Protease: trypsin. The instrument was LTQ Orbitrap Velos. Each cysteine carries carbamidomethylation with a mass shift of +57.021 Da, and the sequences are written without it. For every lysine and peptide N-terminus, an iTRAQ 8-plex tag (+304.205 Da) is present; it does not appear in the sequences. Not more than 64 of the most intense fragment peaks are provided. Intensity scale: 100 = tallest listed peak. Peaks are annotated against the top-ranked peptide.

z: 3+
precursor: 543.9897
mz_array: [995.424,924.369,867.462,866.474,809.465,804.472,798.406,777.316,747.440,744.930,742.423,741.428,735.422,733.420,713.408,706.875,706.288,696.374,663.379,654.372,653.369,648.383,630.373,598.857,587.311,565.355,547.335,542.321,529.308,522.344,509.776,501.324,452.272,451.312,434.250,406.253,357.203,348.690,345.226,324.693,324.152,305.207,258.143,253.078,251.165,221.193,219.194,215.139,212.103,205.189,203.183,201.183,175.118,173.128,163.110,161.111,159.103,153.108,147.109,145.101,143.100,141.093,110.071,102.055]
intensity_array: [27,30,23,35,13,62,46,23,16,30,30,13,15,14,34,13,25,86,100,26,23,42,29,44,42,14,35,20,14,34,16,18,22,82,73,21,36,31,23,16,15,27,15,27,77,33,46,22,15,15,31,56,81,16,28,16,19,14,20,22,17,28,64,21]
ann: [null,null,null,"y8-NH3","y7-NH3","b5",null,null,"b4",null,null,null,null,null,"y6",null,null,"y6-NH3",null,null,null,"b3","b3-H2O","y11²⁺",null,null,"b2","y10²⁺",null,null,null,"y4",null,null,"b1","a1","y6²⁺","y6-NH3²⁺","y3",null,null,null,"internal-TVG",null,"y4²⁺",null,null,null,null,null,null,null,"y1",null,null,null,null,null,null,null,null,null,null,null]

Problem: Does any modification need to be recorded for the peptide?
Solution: Yes, it has deamidation on Q1.

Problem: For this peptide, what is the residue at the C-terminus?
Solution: R, arginine.

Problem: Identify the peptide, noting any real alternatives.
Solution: Q[Deamidated]ITVGLPDRLGR
Reliability: 0.99

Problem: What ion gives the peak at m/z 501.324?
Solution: The ion at m/z 501.324 is y4, corresponding to the last 4 residues (RLGR), charge 1+.

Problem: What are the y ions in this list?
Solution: y1, y3, y4, y6, y10 and y11.

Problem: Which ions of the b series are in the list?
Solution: b1, b2, b3, b4 and b5.

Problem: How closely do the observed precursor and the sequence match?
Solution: Computed m/z 543.9912, giving -2.7 ppm error.